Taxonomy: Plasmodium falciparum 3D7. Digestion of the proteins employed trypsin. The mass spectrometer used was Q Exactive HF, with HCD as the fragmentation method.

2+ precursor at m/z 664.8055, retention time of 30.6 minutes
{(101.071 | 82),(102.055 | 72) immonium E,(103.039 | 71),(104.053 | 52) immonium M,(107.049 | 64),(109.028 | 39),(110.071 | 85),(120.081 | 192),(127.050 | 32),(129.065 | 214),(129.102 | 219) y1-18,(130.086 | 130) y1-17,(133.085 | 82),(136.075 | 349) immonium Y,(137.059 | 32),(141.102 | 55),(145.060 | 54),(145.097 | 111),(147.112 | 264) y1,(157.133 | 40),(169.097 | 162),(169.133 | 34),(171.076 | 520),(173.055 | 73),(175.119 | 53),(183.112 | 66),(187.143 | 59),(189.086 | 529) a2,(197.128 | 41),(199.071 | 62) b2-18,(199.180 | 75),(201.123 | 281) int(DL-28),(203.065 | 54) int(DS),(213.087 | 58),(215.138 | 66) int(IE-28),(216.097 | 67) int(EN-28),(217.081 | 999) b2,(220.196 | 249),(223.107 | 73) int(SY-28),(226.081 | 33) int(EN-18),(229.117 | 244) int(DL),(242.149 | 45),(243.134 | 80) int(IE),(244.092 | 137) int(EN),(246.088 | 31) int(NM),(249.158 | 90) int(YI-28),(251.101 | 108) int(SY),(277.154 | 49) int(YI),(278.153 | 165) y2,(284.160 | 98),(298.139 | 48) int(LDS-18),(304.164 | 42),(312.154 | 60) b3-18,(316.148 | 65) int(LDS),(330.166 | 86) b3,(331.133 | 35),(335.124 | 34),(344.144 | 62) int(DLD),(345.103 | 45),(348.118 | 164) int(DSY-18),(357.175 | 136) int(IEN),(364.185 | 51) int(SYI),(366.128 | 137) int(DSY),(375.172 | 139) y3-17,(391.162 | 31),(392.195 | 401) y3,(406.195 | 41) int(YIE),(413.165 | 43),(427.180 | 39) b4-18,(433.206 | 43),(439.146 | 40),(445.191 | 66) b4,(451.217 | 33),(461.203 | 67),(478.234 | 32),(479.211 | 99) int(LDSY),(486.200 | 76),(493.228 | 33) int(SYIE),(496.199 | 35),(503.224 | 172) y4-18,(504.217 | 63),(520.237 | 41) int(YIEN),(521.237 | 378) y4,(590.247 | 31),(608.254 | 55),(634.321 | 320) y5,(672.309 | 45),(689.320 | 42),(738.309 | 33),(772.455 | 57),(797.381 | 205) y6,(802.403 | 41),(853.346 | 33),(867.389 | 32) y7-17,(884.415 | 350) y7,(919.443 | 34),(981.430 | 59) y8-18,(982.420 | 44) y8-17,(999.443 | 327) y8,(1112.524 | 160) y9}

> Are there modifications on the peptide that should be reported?
No, none to report.

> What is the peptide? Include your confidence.
1. TDLDSYIENMK (prob. 99%)

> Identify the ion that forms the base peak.
Ion: b2. m/z: 217.081. Corresponds to the first 2 residues (TD), charge 1+.

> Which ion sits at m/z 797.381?
m/z 797.381 represents y6, namely the last 6 residues (YIENMK), charge 1+.